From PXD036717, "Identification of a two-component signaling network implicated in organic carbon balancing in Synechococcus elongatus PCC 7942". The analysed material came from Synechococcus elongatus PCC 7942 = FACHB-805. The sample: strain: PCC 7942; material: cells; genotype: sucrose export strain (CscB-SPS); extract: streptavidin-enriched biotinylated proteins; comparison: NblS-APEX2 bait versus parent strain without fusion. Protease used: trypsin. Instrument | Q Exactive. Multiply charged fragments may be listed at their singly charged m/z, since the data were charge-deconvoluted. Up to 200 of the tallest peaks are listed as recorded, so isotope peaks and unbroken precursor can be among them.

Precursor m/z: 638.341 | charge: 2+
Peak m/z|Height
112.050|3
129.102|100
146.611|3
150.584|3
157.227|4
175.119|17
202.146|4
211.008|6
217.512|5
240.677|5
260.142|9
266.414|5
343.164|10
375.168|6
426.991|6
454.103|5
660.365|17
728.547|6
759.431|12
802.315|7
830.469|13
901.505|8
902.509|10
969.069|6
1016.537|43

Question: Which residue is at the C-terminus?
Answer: R, that is, arginine.

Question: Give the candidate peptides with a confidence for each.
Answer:
1. MKDAAVAIVSDR [99%]

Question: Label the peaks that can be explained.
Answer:
1016.537	y10
175.119	y1
660.365	y6
830.469	y8
759.431	y7
260.142	b2
901.505	y9
375.168	b3

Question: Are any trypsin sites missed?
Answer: 1, on the C-terminal side of K2.

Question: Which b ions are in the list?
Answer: b2 and b3.

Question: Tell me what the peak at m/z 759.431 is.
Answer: m/z 759.431, ion y7, the last 7 residues (VAIVSDR), charge 1+.

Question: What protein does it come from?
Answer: C-phycocyanin beta subunit (cpcB1, P06539), residues 135 to 146 (shared; other genes: 1).